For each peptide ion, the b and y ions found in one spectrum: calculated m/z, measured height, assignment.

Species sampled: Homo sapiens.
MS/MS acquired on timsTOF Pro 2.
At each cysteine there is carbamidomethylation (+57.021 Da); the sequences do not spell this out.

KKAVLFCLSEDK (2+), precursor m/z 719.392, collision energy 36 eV
'687.4552' '999' <b6>
'898.3975' '652' <y7>
'1110.5499' '652' <y9>
'540.3868' '635' <b5>
'1309.6820' '594' <y11>
'751.3291' '588' <y6>
'328.2343' '494' <b3>
'591.2985' '488' <y5>
'262.1397' '452' <y2>
'391.1823' '452' <y3>
'478.2144' '423' <y4>
'1011.4816' '382' <y8>
'427.3027' '364' <b4>
'960.5699' '364' <b8>
'1047.6019' '341' <b9>
'1176.6445' '311' <b10>
'1181.5870' '235' <y10>
'1291.6715' '223' <b11>
'847.4858' '129' <b7>

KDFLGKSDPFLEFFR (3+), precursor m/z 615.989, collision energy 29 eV
'711.3824' '999' <y5>
'598.2984' '868' <y4>
'891.4570' '668' <b8>
'494.7585' '593' <b9^2>
'859.4329' '575' <y14^2>
'671.8431' '512' <y11^2>
'322.1874' '500' <y2>
'776.4301' '462' <b7>
'469.2558' '437' <y3>
'568.2928' '431' <b10^2>
'858.4509' '381' <y6>
'955.5036' '256' <y7>
'1157.5626' '206' <y9>
'988.5098' '169' <b9>
'1248.6624' '156' <b11>
'1070.5305' '131' <y8>
'1135.5782' '119' <b10>

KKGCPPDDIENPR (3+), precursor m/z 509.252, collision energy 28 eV
'526.7540' '999' <y9^2>
'474.2493' '923' <b4>
'743.3682' '653' <y6>
'314.6743' '644' <y5^2>
'478.2276' '497' <y8^2>
'628.3413' '475' <y5>
'449.7080' '453' <b8^2>
'783.3818' '426' <b7>
'858.3952' '413' <y7>
'955.4479' '360' <y8>
'898.4088' '346' <b8>
'571.3021' '333' <b5>
'1011.4928' '311' <b9>
'386.2146' '306' <y3>
'515.2573' '275' <y4>
'314.2187' '244' <b3>
'1052.5007' '182' <y9>
'570.7713' '120' <b10^2>

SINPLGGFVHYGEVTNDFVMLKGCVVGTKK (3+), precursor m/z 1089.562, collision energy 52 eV
'1123.0714' '999' <y20^2>
'315.1663' '990' <b3>
'660.3806' '902' <y12^2>
'525.3031' '822' <b5>
'582.3246' '778' <b6>
'1470.7375' '778' <b14>
'1476.7592' '760' <y27^2>
'786.3963' '742' <b15^2>
'898.9735' '742' <y16^2>
'1242.6266' '707' <b12>
'900.9312' '690' <b17^2>
'1191.6008' '672' <y21^2>
'1371.6908' '645' <y25^2>
'786.4145' '628' <b8>
'1533.7806' '592' <y28^2>
'412.2191' '583' <b4>
'1343.1801' '557' <y24^2>
'885.4828' '548' <b9>
'1089.6449' '495' <y10>
'1371.6692' '486' <b13>
'1041.5398' '433' <y19^2>
'610.8463' '424' <y11^2>
'1319.7538' '398' <y12>
'1241.1351' '380' <y22^2>
'1022.5418' '345' <b10>
'948.5077' '248' <y17^2>
'976.5608' '212' <y9>
'733.9147' '195' <y13^2>
'1220.6853' '97' <y11>

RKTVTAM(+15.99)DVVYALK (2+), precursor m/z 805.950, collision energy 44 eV
'657.4042' '999' <b6>
'1018.5350' '779' <b9>
'331.2340' '728' <y3>
'586.3671' '686' <b5>
'807.4611' '652' <y7>
'919.4666' '635' <b8>
'386.2510' '601' <b3>
'804.4396' '533' <b7>
'485.3195' '457' <b4>
'1280.6667' '457' <b11>
'593.3657' '432' <y5>
'494.2973' '406' <y4>
'1117.6034' '406' <b10>
'1351.7039' '347' <b12>

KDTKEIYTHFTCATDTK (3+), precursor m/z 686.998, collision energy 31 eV
'682.8459' '999' <b11^2>
'796.3505' '661' <y7>
'695.3029' '558' <y6>
'248.1605' '551' <y2>
'906.4171' '532' <b15^2>
'798.3798' '519' <b13^2>
'965.9462' '513' <y16^2>
'956.9409' '506' <b16^2>
'464.2351' '474' <y4>
'632.3220' '441' <b10^2>
'715.3985' '324' <b6>
'878.4618' '279' <b7>
'943.4189' '279' <y8>

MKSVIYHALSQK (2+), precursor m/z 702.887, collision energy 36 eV
'1058.5994' '999' <y9>
'1130.6027' '900' <b10>
'475.2875' '890' <y4>
'362.2034' '722' <y3>
'846.4468' '682' <y7>
'683.3835' '663' <y6>
'930.4866' '663' <b8>
'959.5309' '574' <y8>
'559.3272' '534' <b5>
'347.1747' '504' <b3>
'546.3246' '504' <y5>
'859.4495' '504' <b7>
'446.2432' '445' <b4>
'1145.6313' '317' <y10>
'1043.5707' '267' <b9>

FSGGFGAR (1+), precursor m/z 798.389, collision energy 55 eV
'651.3209' '999' <y7>
'553.2405' '987' <b6>
'496.2191' '963' <b5>
'450.2459' '891' <y4>
'349.1506' '855' <b4>
'564.2889' '674' <y6>
'507.2674' '650' <y5>

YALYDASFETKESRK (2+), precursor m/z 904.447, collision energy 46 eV
'647.3835' '999' <y5>
'1460.7017' '812' <y12>
'626.2820' '765' <b5>
'1024.5422' '532' <y8>
'1111.5742' '514' <y9>
'1182.6113' '486' <y10>
'1297.6383' '448' <y11>
'748.4312' '364' <y6>
'877.4738' '187' <y7>